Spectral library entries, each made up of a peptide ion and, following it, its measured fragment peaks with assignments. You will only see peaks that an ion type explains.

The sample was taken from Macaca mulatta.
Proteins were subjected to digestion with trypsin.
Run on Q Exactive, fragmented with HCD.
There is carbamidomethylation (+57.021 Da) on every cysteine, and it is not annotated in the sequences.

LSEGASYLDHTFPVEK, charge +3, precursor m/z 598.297
102.0553 ... 36.5% "imm(E)"
110.0716 ... 30.8% "imm(H)"
120.0809 ... 49.2% "imm(F)"
129.1025 ... 43.5% "y1-H2O"
130.0862 ... 35.8% "y1-NH3"
136.0758 ... 64.7% "imm(Y)"
147.1126 ... 63.6% "y1"
173.1284 ... 100.0% "a2"
183.1129 ... 42.2% "b2-H2O"
189.0869 ... 23.4% "internal SE-CO"
197.1285 ... 15.3% "internal PV"
201.1232 ... 75.6% "b2"
217.0815 ... 21.6% "internal SE"
258.1441 ... 40.6% "y2-H2O"
274.1034 ... 20.9% "internal SEG"
276.1552 ... 39.3% "y2"
472.2761 ... 82.3% "y4"
619.3439 ... 21.0% "y5"
668.3271 ... 18.2% "y11++"
668.8311 ... 24.2% "y11++ 13C"
732.3614 ... 42.9% "y13++"
787.8759 ... 19.3% "y14-H2O++"
788.3740 ... 24.6% "y14-NH3++"
796.8828 ... 29.7% "y14++"
797.3862 ... 35.2% "y14++ 13C"
831.3906 ... 17.3% "y15-H2O++"
840.3993 ... 46.2% "y15++"
857.4485 ... 20.5% "y7"
972.4868 ... 33.5% "y8"
1085.5586 ... 25.5% "y9"
Chance of being right: 99%

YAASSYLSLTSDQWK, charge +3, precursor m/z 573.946
101.0713 ... 19.4% "imm(Q)"
129.1021 ... 9.8% "y1-H2O"
130.0862 ... 10.4% "y1-NH3"
136.0757 ... 100.0% "imm(Y)"
147.1128 ... 19.7% "y1"
159.0914 ... 6.8% "imm(W)"
173.1283 ... 25.0% "internal LS-CO"
201.1231 ... 13.0% "internal LS"
207.1126 ... 26.8% "a2"
235.1075 ... 18.1% "b2"
251.1023 ... 6.1% "internal SY"
306.1452 ... 6.7% "b3"
333.1925 ... 15.6% "y2"
461.2497 ... 7.8% "y3"
462.1965 ... 6.6% "b5-H2O"
576.2794 ... 7.6% "y4"
625.2600 ... 6.7% "b6-H2O"
663.3088 ... 28.4% "y5"
764.3560 ... 48.6% "y6"
877.4412 ... 11.9% "y7"
946.4636 ... 8.7% "y8-H2O"
964.4724 ... 23.2% "y8"
Chance of being right: 99%

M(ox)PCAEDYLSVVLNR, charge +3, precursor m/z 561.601
136.0757 ... 66.8% "imm(Y)"
159.1126 ... 25.4% "internal SV-CO"
175.1189 ... 22.4% "y1"
187.1077 ... 62.8% "internal SV"
272.1352 ... 10.0% "y2-NH3"
286.1755 ... 5.2% "internal SVV"
289.1615 ... 17.4% "y2"
329.1265 ... 4.5% "internal PCA"
385.2199 ... 7.6% "y3-NH3"
402.2456 ... 57.0% "y3"
405.1268 ... 4.3% "b3"
458.1697 ... 12.2% "internal PCAE"
501.3141 ... 100.0% "y4"
573.1944 ... 10.0% "internal PCAED"
600.3820 ... 31.3% "y5"
605.2083 ... 6.2% "b5"
656.2332 ... 6.3% "b6-CH4SO"
687.4139 ... 98.2% "y6"
702.2193 ... 5.9% "b6-H2O"
720.2320 ... 38.0% "b6"
800.4960 ... 6.9% "y7"
819.2935 ... 8.1% "b7-CH4SO"
855.3029 ... 6.3% "a7"
865.2885 ... 6.0% "b7-H2O"
883.2951 ... 32.2% "b7"
1065.3984 ... 12.1% "b9-H2O"
Chance of being right: 99%

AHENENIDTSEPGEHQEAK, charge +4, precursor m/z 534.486
102.0554 ... 16.1% "imm(E)"
110.0717 ... 13.0% "imm(H)"
129.1022 ... 14.9% "y1-H2O"
130.0865 ... 9.6% "y1-NH3"
147.1129 ... 14.9% "y1"
171.0763 ... 16.4% "internal TS-H2O"
189.0869 ... 29.1% "internal TS"
199.0714 ... 17.1% "internal DT-H2O"
200.1393 ... 7.9% "y2-H2O"
209.1037 ... 36.9% "b2"
217.0819 ... 26.7% "internal DT"
218.1500 ... 23.5% "y2"
338.1456 ... 19.8% "b3"
348.1395 ... 9.2% "b6++"
448.2167 ... 100.0% "y8++"
452.1894 ... 18.7% "b4"
503.7318 ... 21.7% "y9-H2O++"
556.2540 ... 15.3% "y10++"
581.2311 ... 34.0% "b5"
606.7767 ... 17.6% "y11++"
612.3127 ... 14.3% "y5"
655.2852 ... 9.6% "y12-H2O++"
655.7847 ... 12.1% "y12-NH3++"
664.2911 ... 22.4% "y12++"
695.2740 ... 74.1% "b6"
798.3742 ... 11.0% "y7"
895.4257 ... 81.6% "y8"
Chance of being right: 99%